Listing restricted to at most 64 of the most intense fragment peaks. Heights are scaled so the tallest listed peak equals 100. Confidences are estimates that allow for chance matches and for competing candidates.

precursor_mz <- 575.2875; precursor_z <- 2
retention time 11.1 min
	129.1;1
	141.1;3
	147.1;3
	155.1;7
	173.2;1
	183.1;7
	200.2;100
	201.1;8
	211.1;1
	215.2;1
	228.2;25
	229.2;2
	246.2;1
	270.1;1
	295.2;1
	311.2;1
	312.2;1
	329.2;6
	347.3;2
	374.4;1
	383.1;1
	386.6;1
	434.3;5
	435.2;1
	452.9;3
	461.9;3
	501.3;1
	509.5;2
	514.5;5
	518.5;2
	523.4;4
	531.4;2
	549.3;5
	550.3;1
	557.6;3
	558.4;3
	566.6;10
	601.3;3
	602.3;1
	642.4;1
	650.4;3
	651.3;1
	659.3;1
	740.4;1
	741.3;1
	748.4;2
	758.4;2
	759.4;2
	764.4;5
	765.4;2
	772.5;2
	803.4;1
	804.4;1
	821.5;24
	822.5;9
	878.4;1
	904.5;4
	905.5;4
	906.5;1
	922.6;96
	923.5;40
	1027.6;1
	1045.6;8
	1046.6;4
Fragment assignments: 147.1 [y1 +K], 434.3 [y4 +STV], 549.3 [y5 +D], 650.4 [y6 +T], 764.4 [y7 +N], 821.5 [y8 +G], 922.6 [y9 +T], 461.9 [y9^2], 228.2 [b2 +NI], 601.3 [b6], 531.4 [y5-H2O], 200.2 [a2], 566.6 [precursor-H2O^2], 435.2 [y4 isotope], 550.3 [y5 isotope], 602.3 [b6 isotope], 651.3 [y6 isotope], 765.4 [y7 isotope], 822.5 [y8 isotope], 923.5 [y9 isotope]
Best match: NITGNTDSTVK
Match probability: 90%
Not ruled out: nothing close
Modifications: none | Formula: C46H80N14O20 | Calculated mass: 1148.5673 Da | Bond coverage: 7 of 10 | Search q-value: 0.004 | Precursor neutral mass: 1148.560 Da

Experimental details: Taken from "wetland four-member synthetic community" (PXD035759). Enzymatic digestion was performed using trypsin. The peptide ions were fragmented by HCD; the mass spectrometer was LTQ Orbitrap Elite. The fragment scans are low resolution (about ±0.5 m/z).